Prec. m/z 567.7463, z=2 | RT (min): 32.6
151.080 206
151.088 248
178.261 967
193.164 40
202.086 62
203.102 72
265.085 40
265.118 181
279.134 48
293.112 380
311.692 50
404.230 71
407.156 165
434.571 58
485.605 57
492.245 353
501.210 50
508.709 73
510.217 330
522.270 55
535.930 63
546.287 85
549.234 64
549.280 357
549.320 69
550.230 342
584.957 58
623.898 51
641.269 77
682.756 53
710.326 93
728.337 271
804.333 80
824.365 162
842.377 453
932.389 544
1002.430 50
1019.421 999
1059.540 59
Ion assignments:
203.102 y2
728.337 y6
842.377 y7
293.112 b2
407.156 b3
641.269 b5
804.333 b6
932.389 b7
1019.421 b8
510.217 b8 2+
710.326 y6-H2O
824.365 y7-H2O
501.210 b8-H2O 2+
265.118 a2
Leading candidate: YENPHYQSP (99%)
Chemical formula: C51H67N13O17; Share of listed intensity explained: 52%; Bonds covered: 6 of 8; Source protein: Ribosome biogenesis protein BRX1 homolog (BRIX1, Q8TDN6); Position in protein: 254-262; Taxon: Homo sapiens; Precursor neutral mass: 1133.478 Da

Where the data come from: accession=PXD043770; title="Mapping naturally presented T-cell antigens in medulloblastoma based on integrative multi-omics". The biological material was derived from Homo sapiens. The sample: material: brain tumor tissue; clinical group: medulloblastoma; extract: HLA class I immunoprecipitation (W6/32). The peptides were not produced by a protease digestion step. Fragmentation was carried out by CID, with Orbitrap Fusion Lumos as the instrument.